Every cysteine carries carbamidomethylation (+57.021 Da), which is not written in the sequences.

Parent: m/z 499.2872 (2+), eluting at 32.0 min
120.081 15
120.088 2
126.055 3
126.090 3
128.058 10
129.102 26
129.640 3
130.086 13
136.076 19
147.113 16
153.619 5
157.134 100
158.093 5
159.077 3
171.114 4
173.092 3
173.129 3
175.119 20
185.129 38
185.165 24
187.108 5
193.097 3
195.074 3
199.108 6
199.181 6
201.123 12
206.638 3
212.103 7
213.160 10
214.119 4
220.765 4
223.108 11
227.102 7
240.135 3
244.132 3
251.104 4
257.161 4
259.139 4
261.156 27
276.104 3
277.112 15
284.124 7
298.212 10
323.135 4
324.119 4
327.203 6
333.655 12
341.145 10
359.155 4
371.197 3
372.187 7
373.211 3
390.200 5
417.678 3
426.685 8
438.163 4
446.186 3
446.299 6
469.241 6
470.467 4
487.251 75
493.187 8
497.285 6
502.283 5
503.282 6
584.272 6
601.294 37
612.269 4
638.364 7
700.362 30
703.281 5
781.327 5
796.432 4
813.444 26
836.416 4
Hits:
1. AIIVNPEGGK (99%)
PTMs: none
Chemical formula: C44H76N12O14
Monoisotopic mass: 996.5604 Da
Error: -0.5 ppm
Explained intensity: 65%
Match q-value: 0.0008
Annotation: 129.10 -> y1-18; 130.09 -> y1-17; 147.11 -> y1; 157.13 -> a2; 185.13 -> b2; 185.17 -> internal IV-28; 187.11 -> y2-17; 199.11 -> internal PE-28; 212.10 -> internal NP; 213.16 -> internal IV; 214.12 -> internal VN; 227.10 -> internal PE; 244.13 -> y5^2; 261.16 -> y3; 284.12 -> internal PEG; 298.21 -> b3; 323.14 -> internal NPE-18; 327.20 -> internal IVN; 341.15 -> internal NPE; 372.19 -> y4-18; 390.20 -> y4; 469.24 -> y5-18; 487.25 -> y5; 584.27 -> y6-17; 601.29 -> y6; 700.36 -> y7; 813.44 -> y8

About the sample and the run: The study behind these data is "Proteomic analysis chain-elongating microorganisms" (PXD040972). Proteins were digested with trypsin. Instrument and fragmentation method: Q Exactive, HCD.